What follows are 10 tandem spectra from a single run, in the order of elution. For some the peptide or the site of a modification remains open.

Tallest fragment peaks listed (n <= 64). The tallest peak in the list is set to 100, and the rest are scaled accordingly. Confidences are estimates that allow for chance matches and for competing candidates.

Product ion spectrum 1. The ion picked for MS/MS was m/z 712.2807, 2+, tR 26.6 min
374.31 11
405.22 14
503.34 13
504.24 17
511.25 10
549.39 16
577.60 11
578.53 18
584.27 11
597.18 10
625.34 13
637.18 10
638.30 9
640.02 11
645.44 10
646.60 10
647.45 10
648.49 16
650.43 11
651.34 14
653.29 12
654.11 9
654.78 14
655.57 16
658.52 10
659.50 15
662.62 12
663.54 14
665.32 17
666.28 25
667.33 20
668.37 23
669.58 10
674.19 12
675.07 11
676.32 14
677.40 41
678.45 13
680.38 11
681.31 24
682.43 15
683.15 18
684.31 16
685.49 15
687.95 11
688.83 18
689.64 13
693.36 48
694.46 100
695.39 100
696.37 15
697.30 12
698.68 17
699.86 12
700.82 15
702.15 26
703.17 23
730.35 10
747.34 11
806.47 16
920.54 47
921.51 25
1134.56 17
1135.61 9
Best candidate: C[+57.0215]EDVNEC[+71.0371]EAQR
Chance of being right: 90%
Mass error: -2.5 ppm
Cleavages seen: 7 of 10
Species: Homo sapiens
Peak assignments: 374.31 = y3 | 503.34 = y4 | 677.40 = y5 | 806.47 = y6 | 920.54 = y7 | 1134.56 = y9 | 405.22 = b3 | 504.24 = b4 | 747.34 = b6 | 730.35 = b6-NH3 | 678.45 = y5 13C | 921.51 = y7 13C | 1135.61 = y9 13C

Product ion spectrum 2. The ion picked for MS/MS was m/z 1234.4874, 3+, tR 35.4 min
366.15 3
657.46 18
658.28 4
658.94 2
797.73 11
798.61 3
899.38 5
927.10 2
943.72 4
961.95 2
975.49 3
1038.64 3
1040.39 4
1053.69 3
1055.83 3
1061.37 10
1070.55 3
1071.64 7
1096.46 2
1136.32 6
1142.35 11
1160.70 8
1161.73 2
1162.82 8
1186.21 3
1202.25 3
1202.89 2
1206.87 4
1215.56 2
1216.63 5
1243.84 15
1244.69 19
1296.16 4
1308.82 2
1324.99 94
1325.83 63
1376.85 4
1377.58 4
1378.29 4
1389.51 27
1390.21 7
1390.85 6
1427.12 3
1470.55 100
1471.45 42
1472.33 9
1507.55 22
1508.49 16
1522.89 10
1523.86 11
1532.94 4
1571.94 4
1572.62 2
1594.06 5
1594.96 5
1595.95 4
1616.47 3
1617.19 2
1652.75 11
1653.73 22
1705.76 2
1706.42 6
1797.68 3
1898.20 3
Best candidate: no peptide assigned

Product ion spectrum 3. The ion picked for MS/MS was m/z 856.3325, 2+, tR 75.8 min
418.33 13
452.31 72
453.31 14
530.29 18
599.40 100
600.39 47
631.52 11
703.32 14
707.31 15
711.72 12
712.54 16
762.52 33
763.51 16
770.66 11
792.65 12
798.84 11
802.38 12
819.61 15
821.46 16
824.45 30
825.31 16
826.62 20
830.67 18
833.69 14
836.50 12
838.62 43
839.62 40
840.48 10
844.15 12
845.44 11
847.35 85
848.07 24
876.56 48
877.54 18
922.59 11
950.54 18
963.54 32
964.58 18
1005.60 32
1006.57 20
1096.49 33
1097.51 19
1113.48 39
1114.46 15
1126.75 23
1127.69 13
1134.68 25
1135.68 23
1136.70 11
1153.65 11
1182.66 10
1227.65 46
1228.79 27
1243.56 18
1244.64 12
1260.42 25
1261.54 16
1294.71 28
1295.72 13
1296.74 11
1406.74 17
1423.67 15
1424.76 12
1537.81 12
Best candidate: C[+71.0371]DQC[+57.0215]EENYFYNR
Chance of being right: 75%
Peak assignments: 452.31 = y3 | 599.40 = y4 | 762.52 = y5 | 876.56 = y6 | 1005.60 = y7 | 1134.68 = y8 | 1294.71 = y9 | 1537.81 = y11 | 418.33 = b3 | 707.31 = b5 | 836.50 = b6 | 950.54 = b7 | 1113.48 = b8 | 1260.42 = b9 | 1423.67 = b10 | 1096.49 = b8-NH3 | 1243.56 = b9-NH3 | 847.35 = prec-H2O^2+ | 453.31 = y3 13C | 600.39 = y4 13C | 763.51 = y5 13C | 877.54 = y6 13C | 1006.57 = y7 13C | 1097.51 = b8-NH3 13C | 1114.46 = b8 13C | 1244.64 = b9-NH3 13C | 1261.54 = b9 13C | 1295.72 = y9 13C | 1424.76 = b10 13C

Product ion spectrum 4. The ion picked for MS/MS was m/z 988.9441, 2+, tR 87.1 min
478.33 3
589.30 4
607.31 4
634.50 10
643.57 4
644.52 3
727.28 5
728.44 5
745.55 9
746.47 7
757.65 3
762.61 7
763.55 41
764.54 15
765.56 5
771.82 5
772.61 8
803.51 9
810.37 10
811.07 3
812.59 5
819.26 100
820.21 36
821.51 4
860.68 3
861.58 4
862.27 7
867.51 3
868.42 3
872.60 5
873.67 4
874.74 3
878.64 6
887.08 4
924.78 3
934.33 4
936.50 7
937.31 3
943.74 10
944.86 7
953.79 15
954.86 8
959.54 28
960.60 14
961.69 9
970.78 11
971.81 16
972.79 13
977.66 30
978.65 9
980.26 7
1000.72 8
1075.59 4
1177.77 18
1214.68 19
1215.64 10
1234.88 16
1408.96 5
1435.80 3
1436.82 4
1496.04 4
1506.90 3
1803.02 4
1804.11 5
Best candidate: AGPDLASC[+57.0215]LDVDEC[+57.0215]RE[+14.0157]R
Chance of being right: 35%
Competing matches: AGPDLASC[+57.0215]LDVDEC[+57.0215]R[+14.0157]ER (prob. 30%); AGPDLASC[+57.0215]LDVDE[+14.0157]C[+57.0215]RER (prob. 25%)
Species: Homo sapiens
Peak assignments (first sequence): 634.50 = y4 | 763.55 = y5 | 878.64 = y6 | 977.66 = y7 | 762.61 = y12^2+ | 819.26 = y13^2+ | 953.79 = y16^2+ | 772.61 = b8 | 1000.72 = b10 | 1214.68 = b12 | 1803.02 = b16 | 745.55 = y5-H2O | 861.58 = y6-NH3 | 959.54 = y7-H2O | 1075.59 = y8-NH3 | 1435.80 = y11-NH3 | 1506.90 = y12-NH3 | 980.26 = prec-H2O^2+ | 764.54 = y5 13C | 978.65 = y7 13C | 1215.64 = b12 13C

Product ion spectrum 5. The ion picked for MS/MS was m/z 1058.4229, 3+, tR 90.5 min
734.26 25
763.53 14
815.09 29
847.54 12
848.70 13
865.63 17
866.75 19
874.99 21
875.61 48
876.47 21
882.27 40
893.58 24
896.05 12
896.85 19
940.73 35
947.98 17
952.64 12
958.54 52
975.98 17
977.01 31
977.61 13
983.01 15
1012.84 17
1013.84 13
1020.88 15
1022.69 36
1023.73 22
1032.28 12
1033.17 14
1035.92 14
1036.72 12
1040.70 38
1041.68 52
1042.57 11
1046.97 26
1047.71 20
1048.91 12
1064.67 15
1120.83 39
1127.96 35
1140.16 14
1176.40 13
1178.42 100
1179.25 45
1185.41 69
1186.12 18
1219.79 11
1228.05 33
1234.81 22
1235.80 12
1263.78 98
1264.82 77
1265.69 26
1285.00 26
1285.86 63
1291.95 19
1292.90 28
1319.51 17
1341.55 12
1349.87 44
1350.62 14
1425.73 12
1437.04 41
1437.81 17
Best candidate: DGEC[+57.0215]EDVDEC[+57.0215]AMGTHTC[+71.0371]QPGFLC[+57.0215]QNTK
Chance of being right: 35%
Peak assignments: 763.53 = y6 | 1064.67 = y9 | 882.27 = y15^2+ | 1127.96 = y19^2+ | 1185.41 = y20^2+ | 1234.81 = y21^2+ | 1291.95 = y22^2+ | 1437.04 = y24^2+

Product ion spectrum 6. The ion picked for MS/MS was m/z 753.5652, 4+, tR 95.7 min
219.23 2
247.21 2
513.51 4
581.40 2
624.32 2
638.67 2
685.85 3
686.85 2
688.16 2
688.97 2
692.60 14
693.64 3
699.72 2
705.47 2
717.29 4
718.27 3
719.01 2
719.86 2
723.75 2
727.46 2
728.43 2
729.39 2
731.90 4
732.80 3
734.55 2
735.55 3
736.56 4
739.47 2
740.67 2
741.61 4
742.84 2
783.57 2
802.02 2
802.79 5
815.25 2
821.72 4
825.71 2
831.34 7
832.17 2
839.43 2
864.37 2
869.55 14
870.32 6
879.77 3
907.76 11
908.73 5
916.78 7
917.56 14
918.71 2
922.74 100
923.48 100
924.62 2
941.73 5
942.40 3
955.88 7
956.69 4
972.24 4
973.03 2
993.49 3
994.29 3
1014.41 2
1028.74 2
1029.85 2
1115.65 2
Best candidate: not identified

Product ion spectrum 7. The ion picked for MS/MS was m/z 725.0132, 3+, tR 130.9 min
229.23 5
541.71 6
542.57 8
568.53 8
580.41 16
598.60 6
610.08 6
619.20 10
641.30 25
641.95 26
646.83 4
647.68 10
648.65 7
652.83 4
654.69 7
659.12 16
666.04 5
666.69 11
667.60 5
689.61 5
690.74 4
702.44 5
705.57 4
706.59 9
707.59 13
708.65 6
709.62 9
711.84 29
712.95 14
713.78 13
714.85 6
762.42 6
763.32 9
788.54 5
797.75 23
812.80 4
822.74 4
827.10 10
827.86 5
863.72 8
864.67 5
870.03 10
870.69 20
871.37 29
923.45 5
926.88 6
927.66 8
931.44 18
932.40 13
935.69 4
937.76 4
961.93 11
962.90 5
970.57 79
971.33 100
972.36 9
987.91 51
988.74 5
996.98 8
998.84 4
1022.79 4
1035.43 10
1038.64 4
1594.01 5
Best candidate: TVSGNTVEYALTDLEPATEY
Chance of being right: 90%
Mass error: +3.1 ppm
Cleavages seen: 4 of 19
Species: Homo sapiens
Peak assignments: 580.41 = y5 | 1038.64 = y9 | 659.12 = b7 | 568.53 = b11^2+ | 619.20 = b12^2+ | 1594.01 = b15 | 797.75 = b15^2+ | 641.30 = b7-H2O | 987.91 = b19-H2O^2+

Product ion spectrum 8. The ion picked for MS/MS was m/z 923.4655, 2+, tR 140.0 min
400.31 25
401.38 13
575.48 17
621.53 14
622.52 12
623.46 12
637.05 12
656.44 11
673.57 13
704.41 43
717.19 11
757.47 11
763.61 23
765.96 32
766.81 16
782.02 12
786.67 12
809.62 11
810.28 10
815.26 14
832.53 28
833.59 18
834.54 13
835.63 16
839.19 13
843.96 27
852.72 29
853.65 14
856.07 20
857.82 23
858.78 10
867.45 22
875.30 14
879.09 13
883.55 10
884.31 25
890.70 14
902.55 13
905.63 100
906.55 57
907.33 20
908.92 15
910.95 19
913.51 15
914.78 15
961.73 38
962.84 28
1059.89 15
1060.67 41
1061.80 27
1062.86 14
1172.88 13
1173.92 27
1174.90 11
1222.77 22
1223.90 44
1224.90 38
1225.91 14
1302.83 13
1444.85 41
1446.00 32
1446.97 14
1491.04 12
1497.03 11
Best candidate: LSDVEELVEKENQASR
Chance of being right: 99%
Mass error: +2.6 ppm
Cleavages seen: 7 of 15
Species: Homo sapiens
Peak assignments: 575.48 = y5 | 704.41 = y6 | 832.53 = y7 | 961.73 = y8 | 1060.67 = y9 | 1302.83 = y11 | 765.96 = y13^2+ | 914.78 = prec-H2O^2+ | 833.59 = y7 13C | 962.84 = y8 13C | 1061.80 = y9 13C

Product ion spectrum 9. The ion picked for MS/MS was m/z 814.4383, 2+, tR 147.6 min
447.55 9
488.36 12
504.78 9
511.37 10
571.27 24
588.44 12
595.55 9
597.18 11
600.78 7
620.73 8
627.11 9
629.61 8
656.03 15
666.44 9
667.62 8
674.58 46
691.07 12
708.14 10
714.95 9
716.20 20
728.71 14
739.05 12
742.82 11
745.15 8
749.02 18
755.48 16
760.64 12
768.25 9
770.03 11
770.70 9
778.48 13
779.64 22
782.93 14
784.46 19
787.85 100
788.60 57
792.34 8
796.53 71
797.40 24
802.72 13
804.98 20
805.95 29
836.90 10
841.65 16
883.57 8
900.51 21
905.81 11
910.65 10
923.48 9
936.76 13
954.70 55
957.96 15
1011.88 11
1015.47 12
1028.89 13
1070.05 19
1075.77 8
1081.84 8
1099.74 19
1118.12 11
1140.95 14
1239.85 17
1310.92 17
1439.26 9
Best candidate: AVSSAIAQLLGEVAQGN
Chance of being right: 99%
Mass error: +2.7 ppm
Cleavages seen: 9 of 16
Species: Homo sapiens
Peak assignments: 488.36 = y5 | 674.58 = y7 | 787.85 = y8 | 900.51 = y9 | 1028.89 = y10 | 1099.74 = y11 | 600.78 = b7 | 728.71 = b8 | 841.65 = b9 | 954.70 = b10 | 1011.88 = b11 | 1140.95 = b12 | 1239.85 = b13 | 1310.92 = b14 | 883.57 = y9-NH3 | 1081.84 = y11-H2O | 511.37 = b6-H2O | 936.76 = b10-H2O

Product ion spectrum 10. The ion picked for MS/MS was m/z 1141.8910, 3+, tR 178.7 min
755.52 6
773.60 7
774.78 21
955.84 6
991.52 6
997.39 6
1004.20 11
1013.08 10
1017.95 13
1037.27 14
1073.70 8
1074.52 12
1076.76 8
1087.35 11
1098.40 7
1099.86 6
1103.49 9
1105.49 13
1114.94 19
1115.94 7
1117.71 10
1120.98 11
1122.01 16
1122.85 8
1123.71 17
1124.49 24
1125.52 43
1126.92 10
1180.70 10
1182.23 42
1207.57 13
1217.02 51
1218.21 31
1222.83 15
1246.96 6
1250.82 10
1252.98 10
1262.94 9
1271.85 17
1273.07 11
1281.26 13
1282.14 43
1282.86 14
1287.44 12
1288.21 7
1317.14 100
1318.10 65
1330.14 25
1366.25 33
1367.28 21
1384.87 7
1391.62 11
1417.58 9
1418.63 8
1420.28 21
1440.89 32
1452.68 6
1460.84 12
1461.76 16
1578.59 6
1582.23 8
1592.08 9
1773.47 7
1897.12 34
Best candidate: IESSSSTVAEGQTLDLSC[+57.0215]VVAGQAHAQVTWYK via the M+1 peak
Chance of being right: 50%
Competing matches: IESSSSTVAEGQ[+0.9840]TLDLSC[+57.0215]VVAGQAHAQVTWYK (prob. 20%); IESSSSTVAEGQTLDLSC[+57.0215]VVAGQ[+0.9840]AHAQVTWYK (prob. 10%)
Peak assignments (first sequence): 1103.49 = y9 | 1073.70 = y19^2+ | 1124.49 = y20^2+ | 1217.02 = y22^2+ | 1281.26 = y23^2+ | 1317.14 = y24^2+ | 1366.25 = y25^2+ | 991.52 = b10 | 1207.57 = y22-H2O^2+

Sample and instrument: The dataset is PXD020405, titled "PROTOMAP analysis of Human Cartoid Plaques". Sampled organism(s): Homo sapiens. The sample: material: carotid atherosclerotic plaque tissue; clinical group: carotid atherosclerosis; method: SDS-PAGE in-gel tryptic digest, label-free LC-MS/MS; fraction: gel band 2. The protease here was trypsin. Fragmentation was done with CID. Low-resolution MS/MS; allow 0.5 m/z on fragment masses.